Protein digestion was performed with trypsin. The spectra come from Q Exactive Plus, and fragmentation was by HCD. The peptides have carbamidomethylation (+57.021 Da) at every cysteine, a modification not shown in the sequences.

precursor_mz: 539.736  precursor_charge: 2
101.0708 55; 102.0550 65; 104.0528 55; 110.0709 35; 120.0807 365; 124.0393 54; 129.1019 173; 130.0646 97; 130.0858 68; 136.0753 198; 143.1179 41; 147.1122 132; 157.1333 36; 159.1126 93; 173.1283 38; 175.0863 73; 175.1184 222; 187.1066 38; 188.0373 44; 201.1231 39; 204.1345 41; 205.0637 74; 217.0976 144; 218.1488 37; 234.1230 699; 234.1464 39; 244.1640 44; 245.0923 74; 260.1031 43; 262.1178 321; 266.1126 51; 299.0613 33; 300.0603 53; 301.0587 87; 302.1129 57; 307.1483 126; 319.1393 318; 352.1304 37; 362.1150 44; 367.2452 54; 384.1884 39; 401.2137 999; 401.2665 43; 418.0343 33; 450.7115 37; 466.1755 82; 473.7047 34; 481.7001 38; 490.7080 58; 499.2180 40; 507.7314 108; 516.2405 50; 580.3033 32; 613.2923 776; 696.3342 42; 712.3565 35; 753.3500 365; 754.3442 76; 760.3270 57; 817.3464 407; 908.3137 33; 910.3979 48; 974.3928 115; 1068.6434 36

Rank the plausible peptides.
NFGM[Oxidation]PDPER
How sure: very strong, 99%
Runners-up: none found

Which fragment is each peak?
102.0550 -> imm E, 104.0528 -> imm M, 120.0807 -> imm F, 175.1184 -> y1+, 205.0637 -> int. GM[Oxidation], 234.1230 -> a2+, 245.0923 -> b2-NH3+, 262.1178 -> b2+, 302.1129 -> b3-NH3+, 307.1483 -> y5++, 319.1393 -> b3+, 352.1304 -> int. FGM[Oxidation], 384.1884 -> y3-NH3+, 401.2137 -> y3+, 466.1755 -> b4+, 473.7047 -> y8-H2O++, 499.2180 -> y4-NH3+, 507.7314 -> parent-CH4SO++, 516.2405 -> y4+, 613.2923 -> y5+, 696.3342 -> y6-CH4SO+, 753.3500 -> y7-CH4SO+, 760.3270 -> y6+, 817.3464 -> y7+

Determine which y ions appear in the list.
y1, y3, y4, y5, y6 and y7.